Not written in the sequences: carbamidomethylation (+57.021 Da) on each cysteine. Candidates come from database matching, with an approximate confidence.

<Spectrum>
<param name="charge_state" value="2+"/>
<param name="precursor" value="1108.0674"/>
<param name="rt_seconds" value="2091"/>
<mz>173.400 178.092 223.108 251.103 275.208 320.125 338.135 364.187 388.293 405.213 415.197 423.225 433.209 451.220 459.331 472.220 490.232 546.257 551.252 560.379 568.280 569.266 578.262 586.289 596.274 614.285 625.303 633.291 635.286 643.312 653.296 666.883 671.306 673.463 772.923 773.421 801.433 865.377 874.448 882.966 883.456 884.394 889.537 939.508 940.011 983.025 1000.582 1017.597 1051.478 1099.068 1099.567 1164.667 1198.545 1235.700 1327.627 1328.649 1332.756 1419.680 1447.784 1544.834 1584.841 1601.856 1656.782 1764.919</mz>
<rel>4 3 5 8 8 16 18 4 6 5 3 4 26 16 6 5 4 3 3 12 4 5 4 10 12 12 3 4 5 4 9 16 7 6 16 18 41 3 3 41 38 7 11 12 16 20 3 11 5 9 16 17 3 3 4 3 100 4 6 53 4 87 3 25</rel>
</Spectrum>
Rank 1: SYSLYGPDPAFQSEITALKK
Estimated probability: 99%
Elemental formula: C102H155N23O32 | Theoretical neutral mass: 2214.1208 Da | Error: -0.3 ppm | Matched intensity: 86% | Bonds covered: 16 of 19 | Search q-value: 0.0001 | Stretches of unproven order: S1-Y2, S13-E14
Labelled peaks: 223.11 is a(2) | 251.10 is b(2) | 275.21 is y(2) | 320.13 is b(3)-H2O | 338.14 is b(3) | 364.19 is internal YSL | 388.29 is y(3) | 423.23 is a(4) | 433.21 is b(4)-H2O | 451.22 is b(4) | 459.33 is y(4) | 560.38 is y(5) | 586.29 is a(5) | 596.27 is b(5)-H2O | 614.29 is b(5) | 643.31 is a(6) | 653.30 is b(6)-H2O | 666.88 is y(12)²⁺ | 671.31 is b(6) | 673.46 is y(6) | 772.92 is y(14)²⁺ | 773.42 is y(14)²⁺ iso1 | 801.43 is y(15)²⁺ | 865.38 is b(8)-H2O | 874.45 is y(16)-NH3²⁺ | 882.97 is y(16)²⁺ | 889.54 is y(8) | 939.51 is y(17)²⁺ | 940.01 is y(17)²⁺ iso1 | 983.03 is y(18)²⁺ | 1017.60 is y(9) | 1051.48 is b(10) | 1099.07 is prec-H2O²⁺ | 1099.57 is prec-NH3²⁺ | 1164.67 is y(10) | 1198.55 is b(11) | 1235.70 is y(11) | 1332.76 is y(12) | 1447.78 is y(13) | 1544.83 is y(14) | 1584.84 is y(15)-NH3 | 1601.86 is y(15) | 1764.92 is y(16)

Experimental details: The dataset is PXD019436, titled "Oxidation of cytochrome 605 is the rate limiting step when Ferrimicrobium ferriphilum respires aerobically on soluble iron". Species sampled: Ferrimicrobium acidiphilum DSM 19497. Sample details: run type: fraction series; strain: DSM 19497; material: cells; fraction: basic reverse phase fraction 11. Enzymatic digestion was performed using trypsin. Peptides were fragmented with HCD and the spectra were recorded on Orbitrap Fusion.